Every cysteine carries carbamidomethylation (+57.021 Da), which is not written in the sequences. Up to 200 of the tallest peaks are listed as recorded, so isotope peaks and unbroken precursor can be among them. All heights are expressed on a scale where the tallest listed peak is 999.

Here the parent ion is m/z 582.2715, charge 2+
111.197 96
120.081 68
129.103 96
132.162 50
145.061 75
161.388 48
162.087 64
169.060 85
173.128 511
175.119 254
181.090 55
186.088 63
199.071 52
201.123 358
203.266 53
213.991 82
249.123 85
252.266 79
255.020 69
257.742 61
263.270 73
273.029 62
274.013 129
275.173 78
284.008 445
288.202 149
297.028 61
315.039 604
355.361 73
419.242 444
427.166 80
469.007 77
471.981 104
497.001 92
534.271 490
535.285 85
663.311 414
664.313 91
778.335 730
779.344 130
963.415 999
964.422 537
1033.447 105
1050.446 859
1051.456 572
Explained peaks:
  145.06 internal SG
  173.13 a2
  175.12 y1
  186.09 internal GQ
  201.12 b2
  288.20 y2
  419.24 y3
  534.27 y4
  663.31 y5
  664.31 y5 isotope
  778.34 y6
  779.34 y6 isotope
  963.42 y8
  964.42 y8 isotope
  1050.45 y9
  1051.46 y9 isotope
Assignment: ISGQDEDMLR
Posterior probability: 0.99
Modified residues: none | Formula: C46H78N14O19S | Monoisotopic mass: 1162.5288 Da | Protein match: Testis-specific Y-encoded-like protein 4 (TSPYL4, Q9UJ04) | Protein positions: 268-277

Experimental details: Material from Homo sapiens was analysed. Acquired with HCD fragmentation.